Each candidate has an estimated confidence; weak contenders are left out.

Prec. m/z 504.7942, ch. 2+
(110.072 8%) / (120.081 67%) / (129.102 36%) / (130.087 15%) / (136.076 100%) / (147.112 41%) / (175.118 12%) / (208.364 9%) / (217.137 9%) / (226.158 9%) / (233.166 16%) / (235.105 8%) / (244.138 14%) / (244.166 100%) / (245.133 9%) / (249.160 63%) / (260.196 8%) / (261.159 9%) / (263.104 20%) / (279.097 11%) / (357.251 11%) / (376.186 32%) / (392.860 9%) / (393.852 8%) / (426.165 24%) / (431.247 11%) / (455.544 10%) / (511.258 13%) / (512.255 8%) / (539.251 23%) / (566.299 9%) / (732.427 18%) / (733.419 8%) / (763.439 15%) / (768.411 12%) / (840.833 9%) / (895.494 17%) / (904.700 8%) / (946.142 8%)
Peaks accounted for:
147.112 y1
244.166 y2
357.251 y3
732.427 y6
895.494 y7
539.251 b4
129.102 y1-H2O
130.087 y1-NH3
226.158 y2-H2O
249.160 a2
511.258 a4
233.166 int FL-CO
261.159 int FL
263.104 int DF
279.097 int YD
376.186 int DFL
426.165 int YDF
120.081 immonium F
136.076 immonium Y
Best match: IYDFLIPK (confidence 0.99)
Modifications: none
Formula: C51H77N9O12
Precursor mass error: +4.6 ppm
Backbone bonds with an ion: 6 of 7
Measured neutral mass: 1007.574 Da
Order not fixed by the main ion series: D3-F4

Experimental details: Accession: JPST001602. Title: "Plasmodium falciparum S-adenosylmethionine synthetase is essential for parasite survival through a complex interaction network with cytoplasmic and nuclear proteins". Conditions of this sample: organism: Plasmodium falciparum; strain: NF54; extract: streptavidin pull-down of biotinylated proteins; method: nanoLC-MS/MS Orbitrap Exploris 480 DDA positive mode. The peptides result from digestion with trypsin. Fragmentation mode: HCD.